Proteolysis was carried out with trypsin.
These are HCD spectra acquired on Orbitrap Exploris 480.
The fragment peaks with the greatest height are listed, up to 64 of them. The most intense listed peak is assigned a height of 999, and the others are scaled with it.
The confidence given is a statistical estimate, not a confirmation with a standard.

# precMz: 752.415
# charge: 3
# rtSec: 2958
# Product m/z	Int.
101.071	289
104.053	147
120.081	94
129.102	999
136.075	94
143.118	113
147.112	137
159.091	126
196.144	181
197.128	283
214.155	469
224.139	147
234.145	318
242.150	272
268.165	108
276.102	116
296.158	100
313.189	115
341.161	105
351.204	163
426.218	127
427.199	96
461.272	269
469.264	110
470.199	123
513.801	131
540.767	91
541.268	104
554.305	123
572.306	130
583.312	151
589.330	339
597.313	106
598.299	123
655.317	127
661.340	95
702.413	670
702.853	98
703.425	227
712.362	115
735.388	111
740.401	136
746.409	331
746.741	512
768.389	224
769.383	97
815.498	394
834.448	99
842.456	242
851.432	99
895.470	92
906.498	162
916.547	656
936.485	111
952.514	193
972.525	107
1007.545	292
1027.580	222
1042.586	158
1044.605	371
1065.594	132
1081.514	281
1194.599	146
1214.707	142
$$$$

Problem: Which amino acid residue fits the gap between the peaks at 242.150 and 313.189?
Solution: It works out to 71.039, which fits alanine (A) (residue mass 71.037).

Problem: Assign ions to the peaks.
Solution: y1-H2O = 129.10, y6 = 702.41, y8 = 916.55, precursor-NH3^3 = 746.74, a2 = 214.16, y7 = 815.50, y9 = 1044.61, y5 = 589.33, precursor-H2O^3 = 746.41, y2 = 234.15, y18^2 = 1007.55, a1 = 101.07, b10-NH3 = 1081.51, b2 = 242.15, y4 = 461.27, y15^2 = 842.46, y9-NH3 = 1027.58, y16^2 = 906.50, immonium M = 104.05, b2-H2O = 224.14, b11-NH3 = 1194.60, y11 = 1214.71, y1 = 147.11, y9-H2O^2 = 513.80, y5-NH3 = 572.31, b4-H2O = 426.22, immonium W = 159.09, PGWE internal = 470.20, b3 = 313.19, b13-NH3^2 = 712.36, b11-H2O^2 = 597.31, PGW internal = 341.16, b10-H2O^2 13C = 541.27, b3-NH3 = 296.16, b4-NH3 = 427.20, b12-H2O^2 = 661.34, b10-H2O^2 = 540.77

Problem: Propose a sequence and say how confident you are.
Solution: QLAMKPGWEGLQTLLQNISK (99%)

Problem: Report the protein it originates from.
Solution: Transcription termination factor Rho (rho, B2UR37), residues 442 to 461.

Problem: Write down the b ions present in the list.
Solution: b2 and b3.

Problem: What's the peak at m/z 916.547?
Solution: Peak at m/z 916.547, assigned y8: the last 8 residues (TLLQNISK), charge 1+.

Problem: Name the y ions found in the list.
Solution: y1, y2, y4, y5, y6, y7, y8, y9, y11, y15, y16 and y18.